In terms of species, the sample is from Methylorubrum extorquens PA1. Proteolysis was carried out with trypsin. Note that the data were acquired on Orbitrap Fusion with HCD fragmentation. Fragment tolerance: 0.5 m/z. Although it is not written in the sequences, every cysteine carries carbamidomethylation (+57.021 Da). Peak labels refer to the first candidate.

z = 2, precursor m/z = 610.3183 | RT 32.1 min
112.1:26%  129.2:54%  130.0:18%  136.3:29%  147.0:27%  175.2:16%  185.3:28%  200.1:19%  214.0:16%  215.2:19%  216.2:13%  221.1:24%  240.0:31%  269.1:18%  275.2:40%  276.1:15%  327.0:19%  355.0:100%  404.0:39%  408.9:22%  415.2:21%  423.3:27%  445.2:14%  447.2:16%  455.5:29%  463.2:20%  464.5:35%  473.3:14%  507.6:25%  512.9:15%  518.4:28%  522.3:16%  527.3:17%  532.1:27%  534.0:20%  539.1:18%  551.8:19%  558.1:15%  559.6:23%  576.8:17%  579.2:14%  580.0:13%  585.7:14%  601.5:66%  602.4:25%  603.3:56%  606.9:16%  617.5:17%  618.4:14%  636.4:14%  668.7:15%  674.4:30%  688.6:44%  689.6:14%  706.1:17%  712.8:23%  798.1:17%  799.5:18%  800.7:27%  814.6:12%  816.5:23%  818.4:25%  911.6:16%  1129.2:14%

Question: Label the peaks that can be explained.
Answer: 147.0 (y1 +K); 447.2 (y4 +TAK); 518.4 (y5 +A); 617.5 (y6 +V); 688.6 (y7 +A); 816.5 (y8 +Q); 408.9 (y8 2+); 473.3 (y9 2+ +E); 112.1 (b1 +(-17.03)-Q); 404.0 (b3 +YE); 532.1 (b4 +Q); 603.3 (b5 +A); 129.2 (y1-H2O); 799.5 (y8-NH3); 464.5 (y9-H2O 2+); 275.2 (b2 or y2); 601.5 (p-H2O 2+); 136.3 (imm(Y)); 689.6 (y7 M+1)

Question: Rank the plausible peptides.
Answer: (-17.03)-QYEQAVATAKK (prob. 0.99)

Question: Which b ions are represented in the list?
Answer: b1, b3, b4 and b5.

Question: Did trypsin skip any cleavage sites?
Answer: Uncut after K10; total 1.

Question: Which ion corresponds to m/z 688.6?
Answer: m/z 688.6 = y7; the last 7 residues (AVATAKK), charge 1+.